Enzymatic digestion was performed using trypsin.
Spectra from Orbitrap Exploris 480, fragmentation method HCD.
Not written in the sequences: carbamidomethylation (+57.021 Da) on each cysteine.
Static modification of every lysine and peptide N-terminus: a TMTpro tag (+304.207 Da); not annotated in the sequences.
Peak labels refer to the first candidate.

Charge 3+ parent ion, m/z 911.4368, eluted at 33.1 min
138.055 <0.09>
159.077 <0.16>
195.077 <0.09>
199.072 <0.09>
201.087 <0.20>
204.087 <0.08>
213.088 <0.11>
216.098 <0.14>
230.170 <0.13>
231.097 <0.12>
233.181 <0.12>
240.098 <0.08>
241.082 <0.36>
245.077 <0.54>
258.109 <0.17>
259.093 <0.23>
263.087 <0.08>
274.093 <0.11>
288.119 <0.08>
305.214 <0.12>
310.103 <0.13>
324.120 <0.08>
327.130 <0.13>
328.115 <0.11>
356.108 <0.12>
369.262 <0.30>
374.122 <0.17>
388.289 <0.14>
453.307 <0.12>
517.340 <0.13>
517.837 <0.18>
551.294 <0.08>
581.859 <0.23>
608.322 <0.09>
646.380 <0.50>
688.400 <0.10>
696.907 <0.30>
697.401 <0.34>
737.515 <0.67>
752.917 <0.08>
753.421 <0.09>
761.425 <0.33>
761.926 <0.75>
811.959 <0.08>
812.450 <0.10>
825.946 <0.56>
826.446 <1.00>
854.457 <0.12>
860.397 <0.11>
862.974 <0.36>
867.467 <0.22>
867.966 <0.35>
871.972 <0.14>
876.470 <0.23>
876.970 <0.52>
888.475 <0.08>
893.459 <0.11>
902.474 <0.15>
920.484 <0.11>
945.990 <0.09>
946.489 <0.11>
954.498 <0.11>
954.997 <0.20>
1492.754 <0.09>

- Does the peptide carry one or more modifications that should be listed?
  Nope.

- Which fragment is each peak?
  263.087 y2, 737.515 b1, 369.262 b1^2, 453.307 b3^2, 517.340 b4^2, 581.859 b5^2, 646.380 b6^2, 696.907 b7^2, 761.425 b8^2, 825.946 b9^2, 876.470 b10^2, 245.077 y2-H2O, 374.122 y3-H2O, 752.917 b8-NH3^2, 867.467 b10-H2O^2, 867.966 b10-NH3^2, 954.498 b12-H2O^2, 954.997 b12-NH3^2, 288.119 internal-ESA, 305.214 cleaved tag, 753.421 b8-NH3^2+i, 826.446 b9^2+i

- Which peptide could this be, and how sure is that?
  KPAQEETEETSSQESAEED
Certainty: 99%
Other candidates: -

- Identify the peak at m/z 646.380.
  Peak at m/z 646.380, assigned b6^2: the first 6 residues (KPAQEE), charge 2+.

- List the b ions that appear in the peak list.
  b1, b3, b4, b5, b6, b7, b8, b9 and b10.

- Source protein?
  High mobility group protein HMGI-C (HMGA2, P52926), residues 91 to 109.